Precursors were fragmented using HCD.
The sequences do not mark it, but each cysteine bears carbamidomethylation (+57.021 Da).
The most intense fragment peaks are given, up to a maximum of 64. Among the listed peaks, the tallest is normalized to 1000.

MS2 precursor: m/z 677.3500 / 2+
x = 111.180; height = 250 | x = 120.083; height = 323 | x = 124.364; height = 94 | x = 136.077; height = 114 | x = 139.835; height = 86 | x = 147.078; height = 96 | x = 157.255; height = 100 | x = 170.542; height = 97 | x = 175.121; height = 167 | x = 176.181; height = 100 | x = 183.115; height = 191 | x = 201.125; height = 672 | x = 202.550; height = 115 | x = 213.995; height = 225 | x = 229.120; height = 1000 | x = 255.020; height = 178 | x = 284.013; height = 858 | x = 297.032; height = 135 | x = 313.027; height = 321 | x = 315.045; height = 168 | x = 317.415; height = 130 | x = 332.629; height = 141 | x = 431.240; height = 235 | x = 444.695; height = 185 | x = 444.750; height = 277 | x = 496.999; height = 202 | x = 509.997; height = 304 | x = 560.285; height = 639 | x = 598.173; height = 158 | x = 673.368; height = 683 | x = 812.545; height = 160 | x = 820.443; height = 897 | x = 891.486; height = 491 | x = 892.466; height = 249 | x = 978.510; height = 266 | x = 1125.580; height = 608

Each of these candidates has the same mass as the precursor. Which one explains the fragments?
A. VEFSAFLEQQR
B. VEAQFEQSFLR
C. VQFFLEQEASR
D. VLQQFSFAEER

Best fit: A
The counts of b and y ions that match are 9 for A, 3 for B, 2 for C and 1 for D.

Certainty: 99%
Fragment ions: [(175.12, "y1+"), (431.24, "y3+"), (560.29, "y4+"), (673.37, "y5+"), (820.44, "y6+"), (891.49, "y7+"), (978.51, "y8+"), (1125.58, "y9+"), (229.12, "b2+"), (201.13, "a2+"), (120.08, "immonium F")]